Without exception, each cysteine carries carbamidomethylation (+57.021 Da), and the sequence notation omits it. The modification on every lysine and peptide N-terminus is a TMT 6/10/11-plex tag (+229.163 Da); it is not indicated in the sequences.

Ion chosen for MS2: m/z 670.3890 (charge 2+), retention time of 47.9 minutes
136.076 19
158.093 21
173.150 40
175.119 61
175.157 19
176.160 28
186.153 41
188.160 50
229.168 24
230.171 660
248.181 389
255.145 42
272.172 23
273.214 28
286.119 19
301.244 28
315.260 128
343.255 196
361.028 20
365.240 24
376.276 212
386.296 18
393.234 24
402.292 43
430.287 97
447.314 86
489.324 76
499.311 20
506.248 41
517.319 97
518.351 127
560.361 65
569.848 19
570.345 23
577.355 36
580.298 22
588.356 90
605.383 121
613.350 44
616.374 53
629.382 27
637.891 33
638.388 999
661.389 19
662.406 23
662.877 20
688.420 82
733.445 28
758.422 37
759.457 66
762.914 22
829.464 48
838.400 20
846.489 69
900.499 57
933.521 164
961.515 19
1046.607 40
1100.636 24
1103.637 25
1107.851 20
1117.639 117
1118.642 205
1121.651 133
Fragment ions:
376.276 → y1
447.314 → y2
518.351 → y3
605.383 → y4
343.255 → b1
430.287 → b2
517.319 → b3
588.356 → b4
688.420 → y5-CH4SO
759.457 → y6-CH4SO
846.489 → y7-CH4SO
933.521 → y8-CH4SO
499.311 → b3-H2O
570.345 → b4-H2O
758.422 → b6-CH4SO
829.464 → b7-CH4SO
900.499 → b8-CH4SO
315.260 → a1
402.292 → a2
489.324 → a3
560.361 → a4
638.388 → p-CH4SO++
661.389 → p-H2O++
230.171 → tag ion
Peptide call: LSSAM(ox)SAAK
Assignment confidence: 0.99
Mods: oxidation on M5
Elemental formula: C51[13C]8H104N12[15N]2O18S
Precursor error: +3.9 ppm
Intensity explained: 65%
Bonds covered: 8 of 8
Protein: Malate dehydrogenase, cytoplasmic (Mdh1, P14152)
Location: 240-248
Precursor neutral mass: 1338.763 Da

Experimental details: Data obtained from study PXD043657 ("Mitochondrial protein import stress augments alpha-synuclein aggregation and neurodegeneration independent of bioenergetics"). The sample was taken from Mus musculus. Peptides were produced with trypsin as the protease. Run on Orbitrap Fusion Lumos.